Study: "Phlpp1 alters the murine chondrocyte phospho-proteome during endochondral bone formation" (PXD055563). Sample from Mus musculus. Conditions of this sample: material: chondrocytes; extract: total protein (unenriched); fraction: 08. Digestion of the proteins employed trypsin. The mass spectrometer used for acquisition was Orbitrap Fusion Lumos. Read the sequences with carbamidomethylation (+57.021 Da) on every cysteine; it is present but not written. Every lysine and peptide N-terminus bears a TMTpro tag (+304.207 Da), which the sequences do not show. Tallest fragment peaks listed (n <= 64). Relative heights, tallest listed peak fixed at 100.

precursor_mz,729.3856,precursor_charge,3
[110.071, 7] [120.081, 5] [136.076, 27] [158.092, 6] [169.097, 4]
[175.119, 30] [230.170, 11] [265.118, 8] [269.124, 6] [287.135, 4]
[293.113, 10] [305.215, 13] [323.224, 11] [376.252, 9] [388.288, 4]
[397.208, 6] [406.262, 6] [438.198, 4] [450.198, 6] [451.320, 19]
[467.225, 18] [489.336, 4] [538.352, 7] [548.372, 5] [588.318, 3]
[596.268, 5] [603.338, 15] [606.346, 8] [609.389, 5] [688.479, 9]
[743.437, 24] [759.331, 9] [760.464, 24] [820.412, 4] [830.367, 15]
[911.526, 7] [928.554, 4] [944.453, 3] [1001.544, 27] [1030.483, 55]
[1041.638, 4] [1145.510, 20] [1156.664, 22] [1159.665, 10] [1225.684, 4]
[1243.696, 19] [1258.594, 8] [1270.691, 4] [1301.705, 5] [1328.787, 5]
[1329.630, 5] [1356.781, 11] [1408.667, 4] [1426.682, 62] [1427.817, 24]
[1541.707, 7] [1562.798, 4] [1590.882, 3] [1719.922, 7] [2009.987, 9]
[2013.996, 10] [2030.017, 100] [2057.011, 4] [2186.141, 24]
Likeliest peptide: ALRDPALDSLAYEYER
ID confidence: 0.99
Elemental formula: C91[13C]7H153N23[15N]2O31
Mass error: +0.4 ppm
Backbone bonds with an ion: 14 of 15
Marked peaks: 175.119 [y1], 467.225 [y3], 596.268 [y4], 759.331 [y5], 830.367 [y6], 1030.483 [y8], 1145.510 [y9], 1258.594 [y10], 1329.630 [y11], 1426.682 [y12], 1541.707 [y13], 376.252 [b1], 489.336 [b2], 323.224 [b3(2+)], 760.464 [b4], 928.554 [b6], 1041.638 [b7], 1156.664 [b8], 1243.696 [b9], 1356.781 [b10], 1427.817 [b11], 1590.882 [b12], 1719.922 [b13], 158.092 [y1-NH3], 287.135 [y2-NH3], 450.198 [y3-NH3], 1408.667 [y12-H2O], 743.437 [b4-NH3], 911.526 [b6-NH3], 1225.684 [b9-H2O], 1328.787 [a10], 2186.141 [prec], 169.097 [int. PA], 265.118 [int. YE-CO], 293.113 [int. YE], 397.208 [int. DPAL], 136.076 [Y immonium], 305.215 [tag ion]